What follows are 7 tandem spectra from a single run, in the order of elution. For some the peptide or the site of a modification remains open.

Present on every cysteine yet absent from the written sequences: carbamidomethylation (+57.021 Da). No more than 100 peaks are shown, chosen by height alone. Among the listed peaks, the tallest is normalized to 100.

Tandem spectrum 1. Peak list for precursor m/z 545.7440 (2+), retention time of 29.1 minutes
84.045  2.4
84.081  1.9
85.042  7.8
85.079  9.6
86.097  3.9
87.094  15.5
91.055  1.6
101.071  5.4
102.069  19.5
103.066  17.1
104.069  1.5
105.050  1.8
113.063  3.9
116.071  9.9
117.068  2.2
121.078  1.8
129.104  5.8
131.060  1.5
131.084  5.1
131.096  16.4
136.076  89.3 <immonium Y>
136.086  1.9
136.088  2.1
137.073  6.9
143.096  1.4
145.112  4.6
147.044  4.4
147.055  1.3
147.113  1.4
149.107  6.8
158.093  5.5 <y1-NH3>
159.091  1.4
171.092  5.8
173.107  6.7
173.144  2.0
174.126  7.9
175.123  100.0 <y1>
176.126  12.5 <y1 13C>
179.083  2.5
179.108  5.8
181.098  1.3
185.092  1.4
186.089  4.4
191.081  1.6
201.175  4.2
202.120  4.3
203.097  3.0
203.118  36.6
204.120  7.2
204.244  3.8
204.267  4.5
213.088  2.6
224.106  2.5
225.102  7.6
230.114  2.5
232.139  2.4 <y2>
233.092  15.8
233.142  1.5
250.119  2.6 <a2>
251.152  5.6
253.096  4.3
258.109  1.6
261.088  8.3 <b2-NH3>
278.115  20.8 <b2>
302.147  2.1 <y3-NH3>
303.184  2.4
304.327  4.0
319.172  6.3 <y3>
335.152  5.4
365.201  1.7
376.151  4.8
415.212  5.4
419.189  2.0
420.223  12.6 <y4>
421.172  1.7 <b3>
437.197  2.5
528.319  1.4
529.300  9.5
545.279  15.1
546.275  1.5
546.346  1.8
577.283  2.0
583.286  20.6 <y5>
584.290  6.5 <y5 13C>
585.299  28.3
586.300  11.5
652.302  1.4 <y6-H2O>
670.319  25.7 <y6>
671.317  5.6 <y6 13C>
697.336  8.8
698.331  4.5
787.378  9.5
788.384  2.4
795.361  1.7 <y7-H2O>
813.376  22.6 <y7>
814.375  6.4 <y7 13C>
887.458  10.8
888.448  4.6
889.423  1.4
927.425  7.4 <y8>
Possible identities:
- YNE[Methyl]SYTSGR	very likely, 90%

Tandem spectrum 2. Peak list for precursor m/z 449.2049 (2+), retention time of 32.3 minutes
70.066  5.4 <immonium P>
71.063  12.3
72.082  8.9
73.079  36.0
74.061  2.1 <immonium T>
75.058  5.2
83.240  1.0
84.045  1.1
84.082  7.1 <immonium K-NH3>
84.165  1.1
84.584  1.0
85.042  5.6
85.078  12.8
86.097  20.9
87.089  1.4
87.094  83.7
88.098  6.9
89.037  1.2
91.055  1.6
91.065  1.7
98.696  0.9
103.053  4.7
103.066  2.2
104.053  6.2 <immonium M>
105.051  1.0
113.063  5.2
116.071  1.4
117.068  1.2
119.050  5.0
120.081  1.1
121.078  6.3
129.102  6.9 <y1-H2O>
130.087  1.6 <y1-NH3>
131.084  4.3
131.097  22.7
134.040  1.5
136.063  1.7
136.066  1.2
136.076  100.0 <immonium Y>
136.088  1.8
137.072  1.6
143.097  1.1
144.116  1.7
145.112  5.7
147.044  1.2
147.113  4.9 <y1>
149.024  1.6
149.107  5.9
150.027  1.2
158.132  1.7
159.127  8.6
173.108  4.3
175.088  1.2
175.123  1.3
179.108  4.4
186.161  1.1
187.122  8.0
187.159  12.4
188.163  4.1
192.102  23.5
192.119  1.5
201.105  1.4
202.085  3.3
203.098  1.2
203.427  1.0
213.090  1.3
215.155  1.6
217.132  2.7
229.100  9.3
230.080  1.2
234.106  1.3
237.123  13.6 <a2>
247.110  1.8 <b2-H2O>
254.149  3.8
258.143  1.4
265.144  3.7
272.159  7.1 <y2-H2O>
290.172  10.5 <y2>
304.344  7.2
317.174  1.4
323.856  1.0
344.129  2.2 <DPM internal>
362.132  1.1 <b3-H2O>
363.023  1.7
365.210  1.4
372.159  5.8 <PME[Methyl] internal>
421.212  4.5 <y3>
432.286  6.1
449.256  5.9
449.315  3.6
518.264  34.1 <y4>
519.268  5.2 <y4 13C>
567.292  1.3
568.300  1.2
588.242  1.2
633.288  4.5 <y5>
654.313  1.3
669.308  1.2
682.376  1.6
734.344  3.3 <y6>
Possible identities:
- YTDPME[Methyl]K	likely, 75%

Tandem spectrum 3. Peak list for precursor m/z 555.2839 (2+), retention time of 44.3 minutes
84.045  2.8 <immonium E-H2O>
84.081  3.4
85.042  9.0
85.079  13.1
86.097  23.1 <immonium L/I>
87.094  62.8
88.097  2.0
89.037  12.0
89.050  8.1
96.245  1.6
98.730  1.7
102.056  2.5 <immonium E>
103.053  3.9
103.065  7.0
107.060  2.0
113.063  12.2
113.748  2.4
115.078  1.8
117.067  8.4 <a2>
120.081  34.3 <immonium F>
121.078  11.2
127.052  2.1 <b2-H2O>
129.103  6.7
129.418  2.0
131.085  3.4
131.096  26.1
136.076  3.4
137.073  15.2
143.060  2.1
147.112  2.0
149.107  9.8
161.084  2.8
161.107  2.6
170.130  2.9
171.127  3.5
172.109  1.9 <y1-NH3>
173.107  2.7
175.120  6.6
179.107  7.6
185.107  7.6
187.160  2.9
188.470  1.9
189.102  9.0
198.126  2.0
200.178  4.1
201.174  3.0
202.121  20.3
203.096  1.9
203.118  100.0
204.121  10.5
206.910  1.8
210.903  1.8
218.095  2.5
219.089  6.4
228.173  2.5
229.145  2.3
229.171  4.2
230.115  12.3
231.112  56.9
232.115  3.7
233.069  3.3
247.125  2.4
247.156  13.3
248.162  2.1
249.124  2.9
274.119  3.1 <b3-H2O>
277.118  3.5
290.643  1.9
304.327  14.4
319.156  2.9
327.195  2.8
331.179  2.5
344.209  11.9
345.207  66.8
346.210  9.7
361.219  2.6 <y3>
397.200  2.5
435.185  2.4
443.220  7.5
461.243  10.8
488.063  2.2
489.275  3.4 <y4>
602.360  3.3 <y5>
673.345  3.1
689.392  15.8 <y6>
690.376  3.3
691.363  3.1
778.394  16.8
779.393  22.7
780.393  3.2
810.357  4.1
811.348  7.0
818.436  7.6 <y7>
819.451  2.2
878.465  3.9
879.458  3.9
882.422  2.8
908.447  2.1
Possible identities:
- GSFESLQATR[Methyl]	toss-up, 50%

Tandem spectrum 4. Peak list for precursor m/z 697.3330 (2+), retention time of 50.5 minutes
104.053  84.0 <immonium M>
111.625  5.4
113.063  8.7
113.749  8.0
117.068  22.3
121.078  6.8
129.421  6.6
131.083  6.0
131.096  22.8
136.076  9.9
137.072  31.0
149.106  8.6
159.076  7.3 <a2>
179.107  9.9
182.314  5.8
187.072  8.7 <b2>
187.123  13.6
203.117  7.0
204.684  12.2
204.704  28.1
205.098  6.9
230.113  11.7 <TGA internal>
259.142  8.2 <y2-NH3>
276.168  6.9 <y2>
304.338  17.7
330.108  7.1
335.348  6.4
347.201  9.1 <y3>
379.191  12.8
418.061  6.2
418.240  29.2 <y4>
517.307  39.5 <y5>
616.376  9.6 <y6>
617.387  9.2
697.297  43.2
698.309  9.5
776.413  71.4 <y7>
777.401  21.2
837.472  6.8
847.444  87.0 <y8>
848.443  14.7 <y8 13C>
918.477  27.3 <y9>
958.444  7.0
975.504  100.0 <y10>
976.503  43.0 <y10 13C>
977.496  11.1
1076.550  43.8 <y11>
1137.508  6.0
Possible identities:
- ADMTGAACVVAASR[Methyl]	very likely, 90%

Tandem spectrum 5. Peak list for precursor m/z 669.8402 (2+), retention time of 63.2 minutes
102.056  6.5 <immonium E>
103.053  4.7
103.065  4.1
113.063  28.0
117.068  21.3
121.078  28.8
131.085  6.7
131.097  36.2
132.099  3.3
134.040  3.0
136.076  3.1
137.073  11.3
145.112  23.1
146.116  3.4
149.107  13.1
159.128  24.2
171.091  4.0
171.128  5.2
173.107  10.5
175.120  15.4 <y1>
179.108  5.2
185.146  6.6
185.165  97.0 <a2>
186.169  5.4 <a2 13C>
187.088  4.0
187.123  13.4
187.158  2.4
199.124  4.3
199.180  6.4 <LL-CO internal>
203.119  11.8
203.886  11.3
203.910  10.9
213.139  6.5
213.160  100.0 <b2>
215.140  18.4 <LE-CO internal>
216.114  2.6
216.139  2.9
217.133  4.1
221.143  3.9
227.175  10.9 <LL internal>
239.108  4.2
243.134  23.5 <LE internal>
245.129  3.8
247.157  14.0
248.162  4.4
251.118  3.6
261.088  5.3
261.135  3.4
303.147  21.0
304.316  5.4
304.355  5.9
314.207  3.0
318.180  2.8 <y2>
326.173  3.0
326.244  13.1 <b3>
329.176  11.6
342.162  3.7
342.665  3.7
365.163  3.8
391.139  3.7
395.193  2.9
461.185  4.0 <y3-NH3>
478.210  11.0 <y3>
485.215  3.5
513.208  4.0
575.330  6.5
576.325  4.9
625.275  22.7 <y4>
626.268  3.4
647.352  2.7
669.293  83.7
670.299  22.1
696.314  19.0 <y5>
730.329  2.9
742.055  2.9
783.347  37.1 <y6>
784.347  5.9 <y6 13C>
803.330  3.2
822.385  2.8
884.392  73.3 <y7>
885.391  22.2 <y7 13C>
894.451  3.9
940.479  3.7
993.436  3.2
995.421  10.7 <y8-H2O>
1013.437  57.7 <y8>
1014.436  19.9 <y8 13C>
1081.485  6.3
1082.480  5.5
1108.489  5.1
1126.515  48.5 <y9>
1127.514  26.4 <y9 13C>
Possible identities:
- VLLETSAFCE[Methyl]R	very likely, 90%

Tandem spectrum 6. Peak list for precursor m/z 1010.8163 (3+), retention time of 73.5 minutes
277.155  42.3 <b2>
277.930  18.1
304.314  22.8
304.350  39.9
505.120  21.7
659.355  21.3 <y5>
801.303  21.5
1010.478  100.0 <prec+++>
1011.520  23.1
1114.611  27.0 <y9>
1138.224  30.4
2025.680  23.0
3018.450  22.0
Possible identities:
- IYVEDFGHAESAAEGAHMGLWVNQELR at M+1	toss-up, 60%

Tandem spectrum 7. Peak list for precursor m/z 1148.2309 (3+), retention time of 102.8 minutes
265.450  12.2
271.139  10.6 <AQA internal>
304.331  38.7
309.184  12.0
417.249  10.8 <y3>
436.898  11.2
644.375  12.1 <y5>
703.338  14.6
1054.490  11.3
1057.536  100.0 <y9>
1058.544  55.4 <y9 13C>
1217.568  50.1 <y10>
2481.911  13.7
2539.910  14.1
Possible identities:
- SLADGPGNQITPTSFAQAAVDALCPCGVNIE[Methyl]VR	long shot, 35%

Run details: This one is from Anopheles gambiae str. PEST. Cleaved with trypsin. Fragmentation by HCD; spectra measured on Q Exactive HF.